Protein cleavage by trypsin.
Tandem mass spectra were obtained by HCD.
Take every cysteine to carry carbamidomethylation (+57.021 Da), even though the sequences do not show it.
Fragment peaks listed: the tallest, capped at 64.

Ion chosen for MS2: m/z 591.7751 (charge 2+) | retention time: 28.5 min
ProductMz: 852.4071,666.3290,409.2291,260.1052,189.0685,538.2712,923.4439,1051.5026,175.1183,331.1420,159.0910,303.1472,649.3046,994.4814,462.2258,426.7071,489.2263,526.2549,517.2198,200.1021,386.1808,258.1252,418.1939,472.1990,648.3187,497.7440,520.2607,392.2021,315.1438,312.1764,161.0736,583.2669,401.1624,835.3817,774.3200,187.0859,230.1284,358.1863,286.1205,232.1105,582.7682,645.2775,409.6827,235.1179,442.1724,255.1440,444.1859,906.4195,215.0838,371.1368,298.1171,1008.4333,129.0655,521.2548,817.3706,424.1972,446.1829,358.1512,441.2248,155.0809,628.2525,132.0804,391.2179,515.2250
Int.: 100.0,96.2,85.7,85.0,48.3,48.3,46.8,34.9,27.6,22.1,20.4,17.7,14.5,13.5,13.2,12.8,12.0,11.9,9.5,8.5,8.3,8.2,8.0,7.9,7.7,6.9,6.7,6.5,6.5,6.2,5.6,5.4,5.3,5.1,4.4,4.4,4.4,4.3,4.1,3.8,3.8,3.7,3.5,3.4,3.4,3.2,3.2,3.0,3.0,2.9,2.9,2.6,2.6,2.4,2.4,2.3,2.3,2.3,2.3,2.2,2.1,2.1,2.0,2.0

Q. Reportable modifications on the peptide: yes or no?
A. No.

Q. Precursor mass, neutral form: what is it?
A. 1181.536 Da, found by subtracting 1.00728 from the m/z and multiplying the difference by 2.

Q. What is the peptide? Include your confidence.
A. {"MGAAWQEPHR": 0.99}

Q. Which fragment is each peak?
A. 129.0655 internal-GA, 159.0910 imm. W, 161.0736 a2+, 175.1183 y1+, 189.0685 b2+, 200.1021 internal-GAA, 232.1105 a3+, 235.1179 internal-PH, 260.1052 b3+, 303.1472 a4+, 312.1764 y2+, 315.1438 internal-WQ, 331.1420 b4+, 386.1808 internal-AWQ, 391.2179 y3-H2O+, 392.2021 y3-NH3+, 409.2291 y3+, 418.1939 y6-NH3++, 426.7071 y6++, 444.1859 internal-WQE, 462.2258 y7++, 489.2263 y8-NH3++, 497.7440 y8++, 515.2250 internal-AWQE, 517.2198 b5+, 520.2607 y4-H2O+, 526.2549 y9++, 538.2712 y4+, 582.7682 parent-H2O++, 583.2669 parent-NH3++, 628.2525 b6-NH3+, 645.2775 b6+, 648.3187 y5-H2O+, 649.3046 y5-NH3+, 666.3290 y5+, 774.3200 b7+, 835.3817 y6-NH3+, 852.4071 y6+, 906.4195 y7-NH3+, 923.4439 y7+, 994.4814 y8+, 1008.4333 b9+, 1051.5026 y9+